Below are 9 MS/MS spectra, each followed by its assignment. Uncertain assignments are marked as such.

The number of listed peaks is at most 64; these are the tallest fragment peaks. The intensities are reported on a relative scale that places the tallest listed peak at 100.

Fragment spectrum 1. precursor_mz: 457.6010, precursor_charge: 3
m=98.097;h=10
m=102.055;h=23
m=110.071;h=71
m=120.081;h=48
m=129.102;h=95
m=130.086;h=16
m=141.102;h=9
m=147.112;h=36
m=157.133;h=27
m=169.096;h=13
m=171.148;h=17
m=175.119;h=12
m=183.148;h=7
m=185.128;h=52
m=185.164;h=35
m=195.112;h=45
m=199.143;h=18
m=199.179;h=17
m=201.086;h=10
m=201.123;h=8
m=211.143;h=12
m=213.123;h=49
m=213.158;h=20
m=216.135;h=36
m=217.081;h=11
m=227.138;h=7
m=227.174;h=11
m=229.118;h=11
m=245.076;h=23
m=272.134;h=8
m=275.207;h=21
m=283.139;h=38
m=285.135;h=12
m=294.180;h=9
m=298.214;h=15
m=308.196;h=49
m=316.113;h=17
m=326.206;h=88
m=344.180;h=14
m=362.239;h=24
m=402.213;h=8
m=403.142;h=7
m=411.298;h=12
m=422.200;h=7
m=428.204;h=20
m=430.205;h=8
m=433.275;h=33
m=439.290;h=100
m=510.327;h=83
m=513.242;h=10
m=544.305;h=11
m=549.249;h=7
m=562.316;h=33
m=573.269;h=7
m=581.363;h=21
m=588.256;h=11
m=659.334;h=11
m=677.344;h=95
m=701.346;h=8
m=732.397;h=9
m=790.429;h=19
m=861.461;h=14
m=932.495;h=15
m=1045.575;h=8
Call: [+26.0157]-VSILAAIDEASKK (confidence 90%)
PTMs: an acetaldehyde adduct on the N-terminus
Theoretical neutral mass: 1369.7817 Da
Matched intensity: 71%
Bonds covered: 11 of 12
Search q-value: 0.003
Protein: Apolipoprotein A-I (APOA1, P15497)
Precursor neutral mass: 1369.781 Da
Peak annotations: 98.10: a1, 102.06: imm E, 129.10: y1-H2O, 130.09: y1-NH3, 147.11: y1, 185.13: a2, 195.11: b2-H2O, 199.18: int IL-CO, 201.09: int EA, 201.12: int SI, 213.12: b2, 216.14: int SK, 217.08: int DE-CO, 227.17: int IL, 229.12: int ID, 245.08: int DE, 275.21: y2, 298.21: a3, 308.20: b3-H2O, 316.11: int DEA, 326.21: b3, 362.24: y3, 403.14: int DEAS, 411.30: a4, 433.28: y4, 439.29: b4, 510.33: b5, 544.31: y5-H2O, 562.32: y5, 581.36: b6, 659.33: y6-H2O, 677.34: y6, 790.43: y7, 861.46: y8, 932.50: y9, 1045.58: y10

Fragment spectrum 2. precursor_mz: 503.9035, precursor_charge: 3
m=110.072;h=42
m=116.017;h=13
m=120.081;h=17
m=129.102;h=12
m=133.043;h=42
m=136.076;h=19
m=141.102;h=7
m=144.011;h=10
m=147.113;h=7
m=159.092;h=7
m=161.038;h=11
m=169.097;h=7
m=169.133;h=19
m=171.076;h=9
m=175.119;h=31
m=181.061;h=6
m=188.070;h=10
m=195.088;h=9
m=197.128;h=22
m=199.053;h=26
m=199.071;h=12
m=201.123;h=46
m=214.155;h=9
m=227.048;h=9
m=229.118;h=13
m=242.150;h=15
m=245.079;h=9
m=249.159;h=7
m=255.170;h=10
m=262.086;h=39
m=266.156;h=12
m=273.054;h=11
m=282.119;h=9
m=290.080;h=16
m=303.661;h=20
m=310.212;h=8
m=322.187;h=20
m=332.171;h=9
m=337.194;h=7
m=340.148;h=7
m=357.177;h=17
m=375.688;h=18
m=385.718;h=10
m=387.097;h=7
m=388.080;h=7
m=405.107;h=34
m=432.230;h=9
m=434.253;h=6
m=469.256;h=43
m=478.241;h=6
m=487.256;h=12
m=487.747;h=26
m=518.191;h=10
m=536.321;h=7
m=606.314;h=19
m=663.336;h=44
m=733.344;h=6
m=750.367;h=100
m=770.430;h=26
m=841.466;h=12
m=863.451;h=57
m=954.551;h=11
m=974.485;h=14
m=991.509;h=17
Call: C[+57.0215]EDLQLSGHFFR at M+1 (confidence 99%)
PTMs: carbamidomethylation on C1
Theoretical neutral mass: 1507.6878 Da
Matched intensity: 68%
Bonds covered: 10 of 11
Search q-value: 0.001
Precursor neutral mass: 1508.689 Da (M+1 peak)
Peak annotations: 110.07: imm H, 120.08: imm F, 133.04: a1, 175.12: y1, 195.09: int GH, 201.12: int LS, 214.16: int LQ-CO, 229.12: int DL, 242.15: int LQ, 262.09: a2, 282.12: int SGH, 290.08: b2, 303.66: y4++, 322.19: y2, 332.17: y5++, 357.18: int DLQ, 375.69: y6++, 387.10: b3-H2O, 405.11: b3, 432.23: y7++, 469.26: y3, 487.26: y8-H2O++, 487.75: y8-NH3++, 518.19: b4, 606.31: y4, 663.34: y5, 733.34: y6-NH3, 750.37: y6, 863.45: y7, 974.49: y8-NH3, 991.51: y8

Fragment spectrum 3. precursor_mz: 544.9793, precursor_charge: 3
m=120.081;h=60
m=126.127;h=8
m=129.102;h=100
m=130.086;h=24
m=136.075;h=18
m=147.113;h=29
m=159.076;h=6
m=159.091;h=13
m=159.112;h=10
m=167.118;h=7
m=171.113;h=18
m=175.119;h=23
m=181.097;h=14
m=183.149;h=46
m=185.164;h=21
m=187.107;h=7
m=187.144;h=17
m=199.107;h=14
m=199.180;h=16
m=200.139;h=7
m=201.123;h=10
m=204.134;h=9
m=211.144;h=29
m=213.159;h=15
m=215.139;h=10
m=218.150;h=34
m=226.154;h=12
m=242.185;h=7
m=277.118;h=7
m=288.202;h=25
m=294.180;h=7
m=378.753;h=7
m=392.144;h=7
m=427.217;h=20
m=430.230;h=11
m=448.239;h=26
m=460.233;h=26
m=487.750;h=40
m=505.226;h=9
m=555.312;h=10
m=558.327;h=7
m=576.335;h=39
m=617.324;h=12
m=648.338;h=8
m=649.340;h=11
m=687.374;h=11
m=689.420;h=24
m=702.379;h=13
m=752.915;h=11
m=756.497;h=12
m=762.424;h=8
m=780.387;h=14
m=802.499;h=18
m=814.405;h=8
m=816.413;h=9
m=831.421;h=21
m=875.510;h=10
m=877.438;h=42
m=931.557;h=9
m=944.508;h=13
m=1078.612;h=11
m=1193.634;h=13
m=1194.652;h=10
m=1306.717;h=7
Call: KPTLDFELIKTEAK (confidence 99%)
PTMs: none
Theoretical neutral mass: 1631.9134 Da
Matched intensity: 48%
Bonds covered: 12 of 13
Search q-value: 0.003
Precursor neutral mass: 1631.916 Da
Peptide ends: one end was not made by the enzyme
Peak annotations: 120.08: imm F, 129.10: y1-H2O, 130.09: y1-NH3, 147.11: y1, 200.14: y2-H2O, 201.12: y2-NH3, 218.15: y2, 226.15: b2, 392.14: int DFE, 427.22: int PTLD, 430.23: y4-H2O, 448.24: y4, 505.23: int LDFE, 555.31: b5, 558.33: y5-H2O, 576.34: y5, 689.42: y6, 702.38: b6, 752.92: y13++, 802.50: y7, 831.42: b7, 944.51: b8, 1078.61: y9, 1193.63: y10, 1306.72: y11

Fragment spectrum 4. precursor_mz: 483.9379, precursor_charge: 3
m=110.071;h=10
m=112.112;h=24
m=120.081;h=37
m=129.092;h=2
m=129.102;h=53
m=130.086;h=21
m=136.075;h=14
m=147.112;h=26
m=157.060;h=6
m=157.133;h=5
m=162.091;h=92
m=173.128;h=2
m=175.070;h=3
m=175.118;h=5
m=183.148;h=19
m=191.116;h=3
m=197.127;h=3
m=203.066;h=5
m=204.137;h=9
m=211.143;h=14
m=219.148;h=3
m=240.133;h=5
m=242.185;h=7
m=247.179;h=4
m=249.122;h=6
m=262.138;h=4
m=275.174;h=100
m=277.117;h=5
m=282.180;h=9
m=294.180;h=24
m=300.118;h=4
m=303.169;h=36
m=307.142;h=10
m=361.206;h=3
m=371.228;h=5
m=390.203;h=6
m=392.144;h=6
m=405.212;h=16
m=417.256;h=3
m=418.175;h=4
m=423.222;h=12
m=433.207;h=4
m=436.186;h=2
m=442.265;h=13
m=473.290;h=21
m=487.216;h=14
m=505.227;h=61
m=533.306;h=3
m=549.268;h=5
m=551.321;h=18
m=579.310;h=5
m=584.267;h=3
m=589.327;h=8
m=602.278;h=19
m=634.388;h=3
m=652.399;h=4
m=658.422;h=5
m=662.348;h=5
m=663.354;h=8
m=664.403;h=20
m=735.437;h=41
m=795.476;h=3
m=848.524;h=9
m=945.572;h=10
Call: [+26.0157]-IYSDPLALKEFK (confidence 90%)
PTMs: an acetaldehyde adduct on the N-terminus
Theoretical neutral mass: 1448.7915 Da
Matched intensity: 75%
Bonds covered: 10 of 11
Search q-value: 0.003
Precursor neutral mass: 1448.792 Da
Peak annotations: 112.11: a1, 120.08: imm F, 129.10: y1-H2O, 130.09: y1-NH3, 136.08: imm Y, 147.11: y1, 175.07: int SD-CO, 183.15: int PL-CO, 203.07: int SD, 211.14: int PL, 242.19: int LK, 249.12: int EF-CO, 275.17: a2, 277.12: int EF, 282.18: int PLA, 294.18: y2, 300.12: int SDP, 303.17: b2, 371.23: int LKE, 390.20: b3, 405.21: y3-H2O, 423.22: y3, 442.27: int ALKE, 473.29: y8++, 487.22: b4-H2O, 505.23: b4, 533.31: y4-H2O, 551.32: y4, 584.27: b5-H2O, 602.28: b5, 652.40: int PLALKE, 664.40: y5, 735.44: y6, 848.52: y7, 945.57: y8

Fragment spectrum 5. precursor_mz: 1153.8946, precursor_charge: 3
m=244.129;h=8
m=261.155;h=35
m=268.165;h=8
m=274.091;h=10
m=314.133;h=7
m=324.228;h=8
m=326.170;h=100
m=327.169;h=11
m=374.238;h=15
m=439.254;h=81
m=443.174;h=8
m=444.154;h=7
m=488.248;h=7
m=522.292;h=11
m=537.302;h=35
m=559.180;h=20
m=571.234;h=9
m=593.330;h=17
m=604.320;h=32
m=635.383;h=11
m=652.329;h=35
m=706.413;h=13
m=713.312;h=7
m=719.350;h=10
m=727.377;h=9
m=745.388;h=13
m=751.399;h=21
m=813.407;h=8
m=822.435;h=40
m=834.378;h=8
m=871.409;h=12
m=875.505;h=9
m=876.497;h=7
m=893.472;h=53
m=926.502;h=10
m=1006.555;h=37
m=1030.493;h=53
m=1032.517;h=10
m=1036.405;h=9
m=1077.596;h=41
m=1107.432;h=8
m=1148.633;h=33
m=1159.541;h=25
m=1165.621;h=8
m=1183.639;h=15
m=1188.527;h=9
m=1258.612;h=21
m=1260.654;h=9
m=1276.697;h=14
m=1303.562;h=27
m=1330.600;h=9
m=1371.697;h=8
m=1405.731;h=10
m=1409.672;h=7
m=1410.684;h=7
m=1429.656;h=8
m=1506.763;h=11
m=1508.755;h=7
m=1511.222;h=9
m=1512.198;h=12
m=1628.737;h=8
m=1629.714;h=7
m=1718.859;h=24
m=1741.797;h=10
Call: LRLDTLYTGC[+57.0215]TDVTGEEYLVEPVDDGPGAFR at M+1 (confidence 90%)
PTMs: carbamidomethylation on C10
Theoretical neutral mass: 3457.6348 Da
Matched intensity: 16%
Bonds covered: 10 of 30
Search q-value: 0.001
Protein: Large ribosomal subunit protein uL18 (RpL5, Q1HQU2)
Precursor neutral mass: 3458.662 Da (M+1 peak)
Peak annotations: 604.32: y6, 719.35: y7, 834.38: y8, 875.51: b7, 1030.49: y10, 1159.54: y11, 1258.61: y12, 1371.70: y13, 1409.67: b12, 1410.68: b12 isotope, 1508.76: b13

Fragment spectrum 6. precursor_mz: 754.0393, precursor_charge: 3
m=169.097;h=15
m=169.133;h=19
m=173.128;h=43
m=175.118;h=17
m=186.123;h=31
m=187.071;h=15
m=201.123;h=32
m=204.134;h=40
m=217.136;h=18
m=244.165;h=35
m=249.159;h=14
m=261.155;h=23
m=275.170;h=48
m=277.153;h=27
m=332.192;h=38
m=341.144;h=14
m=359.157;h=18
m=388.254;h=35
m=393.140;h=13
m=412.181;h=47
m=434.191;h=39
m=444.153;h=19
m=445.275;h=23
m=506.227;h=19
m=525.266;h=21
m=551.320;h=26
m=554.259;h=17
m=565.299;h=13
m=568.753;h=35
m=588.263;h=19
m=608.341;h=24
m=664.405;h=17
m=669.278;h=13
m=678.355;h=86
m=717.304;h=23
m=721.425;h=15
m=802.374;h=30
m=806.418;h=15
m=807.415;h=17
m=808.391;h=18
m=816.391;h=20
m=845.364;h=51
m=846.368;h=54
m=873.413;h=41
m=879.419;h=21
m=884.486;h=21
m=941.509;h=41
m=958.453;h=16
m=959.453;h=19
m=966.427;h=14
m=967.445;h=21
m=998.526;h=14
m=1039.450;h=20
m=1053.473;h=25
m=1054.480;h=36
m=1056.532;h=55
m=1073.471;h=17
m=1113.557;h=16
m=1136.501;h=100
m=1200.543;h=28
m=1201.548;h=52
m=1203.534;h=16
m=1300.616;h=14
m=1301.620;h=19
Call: IMK[+57.0215]GEADAMSLDGGYLYIAGK (confidence 30%); alternatively [+57.0215]-IMKGEADAMSLDGGYLYIAGK (confidence 20%); alternatively IMKGEAD[+57.0215]AMSLDGGYLYIAGK (confidence 10%); alternatively IMKGE[+57.0215]ADAMSLDGGYLYIAGK (confidence 5%); alternatively none of these (confidence 35%)
Localization is not certain.
Precursor neutral mass: 2259.096 Da
Peak annotations, assuming the first: 186.12: y2-H2O, 204.13: y2, 217.14: a2, 275.17: y3, 388.25: y4, 393.14: int DGGY, 551.32: y5, 664.41: y6, 802.37: b7, 873.41: b8, 884.49: y8, 941.51: y9, 1056.53: y10, 1073.47: b10-H2O

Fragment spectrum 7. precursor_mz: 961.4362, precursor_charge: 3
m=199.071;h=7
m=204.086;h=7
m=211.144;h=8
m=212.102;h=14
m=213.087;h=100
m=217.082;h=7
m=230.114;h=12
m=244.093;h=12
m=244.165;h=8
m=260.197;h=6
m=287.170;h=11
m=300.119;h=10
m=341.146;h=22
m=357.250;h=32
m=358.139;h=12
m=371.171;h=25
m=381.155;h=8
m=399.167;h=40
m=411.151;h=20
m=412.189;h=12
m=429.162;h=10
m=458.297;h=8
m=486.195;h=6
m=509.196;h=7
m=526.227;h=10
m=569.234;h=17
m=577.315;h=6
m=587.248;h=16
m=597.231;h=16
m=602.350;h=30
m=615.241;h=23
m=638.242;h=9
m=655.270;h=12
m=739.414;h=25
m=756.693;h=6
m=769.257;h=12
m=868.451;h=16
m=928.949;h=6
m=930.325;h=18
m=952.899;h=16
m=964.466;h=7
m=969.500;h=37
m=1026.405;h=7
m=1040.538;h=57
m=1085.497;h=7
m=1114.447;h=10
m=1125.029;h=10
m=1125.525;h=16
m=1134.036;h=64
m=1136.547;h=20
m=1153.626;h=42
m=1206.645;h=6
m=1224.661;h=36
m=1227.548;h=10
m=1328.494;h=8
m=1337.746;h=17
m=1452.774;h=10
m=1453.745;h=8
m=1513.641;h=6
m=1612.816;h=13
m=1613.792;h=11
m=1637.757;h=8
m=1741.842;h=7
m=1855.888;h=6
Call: ESPDWPNEANEC[+57.0215]DLALGTEHASTPLK at M+1 (confidence 99%)
PTMs: carbamidomethylation on C12
Theoretical neutral mass: 2880.2872 Da
Matched intensity: 62%
Bonds covered: 14 of 25
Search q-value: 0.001
Precursor neutral mass: 2881.287 Da (M+1 peak)
Peak annotations: 199.07: b2-H2O, 211.14: int PL, 212.10: int PN, 213.09: int PD, 217.08: b2, 244.09: int NE, 260.20: y2, 300.12: int SPD, 341.15: int PNE, 357.25: y3, 399.17: int PDW, 411.15: b4-H2O, 429.16: b4, 458.30: y4, 526.23: int PNEAN, 577.32: y11++, 587.25: a5, 597.23: b5-H2O, 615.24: b5, 655.27: int PNEANE, 1040.54: y10, 1125.03: y21-H2O++, 1125.53: y21-NH3++, 1134.04: y21++, 1153.63: y11, 1206.65: y12-H2O, 1224.66: y12, 1337.75: y13, 1452.77: y14, 1612.82: y15, 1741.84: y16, 1855.89: y17

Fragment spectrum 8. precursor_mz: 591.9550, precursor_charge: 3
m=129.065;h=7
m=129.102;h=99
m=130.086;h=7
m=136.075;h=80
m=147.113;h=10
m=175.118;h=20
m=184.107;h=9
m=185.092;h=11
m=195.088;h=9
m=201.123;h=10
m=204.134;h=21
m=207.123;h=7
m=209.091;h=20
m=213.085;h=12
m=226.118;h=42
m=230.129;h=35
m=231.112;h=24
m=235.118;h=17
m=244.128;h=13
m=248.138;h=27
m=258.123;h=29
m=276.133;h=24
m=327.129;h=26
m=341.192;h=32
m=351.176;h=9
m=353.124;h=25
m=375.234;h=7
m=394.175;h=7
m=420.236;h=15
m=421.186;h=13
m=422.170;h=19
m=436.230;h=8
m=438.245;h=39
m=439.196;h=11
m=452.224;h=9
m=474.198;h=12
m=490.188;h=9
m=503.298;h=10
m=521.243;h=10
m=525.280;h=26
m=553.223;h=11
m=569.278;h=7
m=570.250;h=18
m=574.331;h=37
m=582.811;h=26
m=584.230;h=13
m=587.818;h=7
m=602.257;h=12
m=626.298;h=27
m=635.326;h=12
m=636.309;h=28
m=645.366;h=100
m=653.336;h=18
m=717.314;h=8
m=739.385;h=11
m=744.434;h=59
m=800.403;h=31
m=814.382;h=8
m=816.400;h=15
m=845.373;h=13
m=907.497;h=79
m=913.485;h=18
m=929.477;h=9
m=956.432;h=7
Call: no confident match
Precursor neutral mass: 1772.843 Da

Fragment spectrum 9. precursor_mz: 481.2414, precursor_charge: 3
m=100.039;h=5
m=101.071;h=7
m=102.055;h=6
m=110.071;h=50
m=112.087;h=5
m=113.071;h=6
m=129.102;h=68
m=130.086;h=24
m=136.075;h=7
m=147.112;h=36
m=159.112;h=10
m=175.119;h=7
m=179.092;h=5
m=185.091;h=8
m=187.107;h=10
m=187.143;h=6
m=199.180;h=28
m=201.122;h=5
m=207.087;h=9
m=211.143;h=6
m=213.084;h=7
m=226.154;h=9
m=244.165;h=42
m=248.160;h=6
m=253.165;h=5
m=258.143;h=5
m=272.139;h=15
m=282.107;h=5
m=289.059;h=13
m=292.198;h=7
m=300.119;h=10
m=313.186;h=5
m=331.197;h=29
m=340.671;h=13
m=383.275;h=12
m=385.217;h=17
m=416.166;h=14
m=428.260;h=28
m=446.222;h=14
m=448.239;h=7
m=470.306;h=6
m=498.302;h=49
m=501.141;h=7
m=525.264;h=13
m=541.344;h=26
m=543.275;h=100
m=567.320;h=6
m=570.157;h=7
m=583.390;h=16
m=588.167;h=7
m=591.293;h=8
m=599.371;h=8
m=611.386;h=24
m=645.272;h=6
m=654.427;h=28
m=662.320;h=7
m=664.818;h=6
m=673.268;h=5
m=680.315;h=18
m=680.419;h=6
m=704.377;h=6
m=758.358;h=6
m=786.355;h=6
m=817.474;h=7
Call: LLRDLC[+47.9847]HPDSPK (confidence 90%)
PTMs: trioxidation on C6
Theoretical neutral mass: 1440.7031 Da
Matched intensity: 69%
Bonds covered: 10 of 11
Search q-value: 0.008
Protein: Uncharacterized protein (110675609, A0A6I8U0E2)
Precursor neutral mass: 1440.702 Da
Peak annotations: 110.07: imm H, 112.09: imm R-NH3, 129.10: y1-H2O, 130.09: y1-NH3, 147.11: y1, 185.09: int SP, 199.18: a2, 213.08: int PD, 226.15: y2-H2O, 244.17: y2, 272.14: y5++, 282.11: int PDS-H2O, 289.06: int C[+47.9847]H, 300.12: int PDS, 313.19: y3-H2O, 331.20: y3, 340.67: y6++, 383.28: b3, 385.22: int LRD, 416.17: y7++, 446.22: y4, 470.31: a4, 498.30: b4, 501.14: int C[+47.9847]HPD, 525.26: y5-H2O, 543.28: y5, 583.39: a5, 611.39: b5, 662.32: y6-H2O, 664.82: y11++

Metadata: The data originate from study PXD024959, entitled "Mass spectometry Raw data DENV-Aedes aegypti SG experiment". The study covers Aedes aegypti and Dengue virus. The study looks for Aedes aegypti salivary gland proteins that bind dengue virus particles. Sucrose-purified DENV2 virions were incubated with or without salivary gland extract, re-purified on a sucrose gradient and analysed by LC-MS/MS in three biological replicates. Candidate binders were then tested by RNAi in cells and mosquitoes. Protein cleavage by trypsin.